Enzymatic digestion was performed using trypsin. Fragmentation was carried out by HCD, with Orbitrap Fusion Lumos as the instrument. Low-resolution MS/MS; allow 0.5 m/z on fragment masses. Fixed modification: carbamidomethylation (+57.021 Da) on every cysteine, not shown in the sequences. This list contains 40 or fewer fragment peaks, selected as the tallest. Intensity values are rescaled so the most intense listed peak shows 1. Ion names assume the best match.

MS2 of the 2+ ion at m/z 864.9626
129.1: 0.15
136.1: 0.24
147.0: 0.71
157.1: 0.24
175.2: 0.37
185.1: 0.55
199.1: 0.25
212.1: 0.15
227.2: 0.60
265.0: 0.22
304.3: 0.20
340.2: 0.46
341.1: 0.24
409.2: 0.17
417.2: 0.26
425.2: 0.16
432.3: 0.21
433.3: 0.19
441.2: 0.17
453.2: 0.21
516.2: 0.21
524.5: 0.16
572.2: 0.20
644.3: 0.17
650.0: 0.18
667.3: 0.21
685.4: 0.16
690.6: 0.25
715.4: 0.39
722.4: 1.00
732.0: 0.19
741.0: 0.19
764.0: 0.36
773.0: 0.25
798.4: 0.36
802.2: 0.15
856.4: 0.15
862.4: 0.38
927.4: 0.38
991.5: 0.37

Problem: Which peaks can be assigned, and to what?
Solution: 722.4 = y12++ | 185.1 = b2 | 715.4 = y6 | 862.4 = y7 | 175.2 = y1 | 991.5 = y8 | 417.2 = y3 | 773.0 = y13++ | 157.1 = a2 or y1-H2O | 516.2 = y4 | 304.3 = y2 | 644.3 = y5

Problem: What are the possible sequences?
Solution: LATPELLEM(+15.99)AQVLER [secure]

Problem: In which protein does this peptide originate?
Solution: eEF1A lysine and N-terminal methyltransferase (Mettl13, Q91YR5), residues 659 to 673.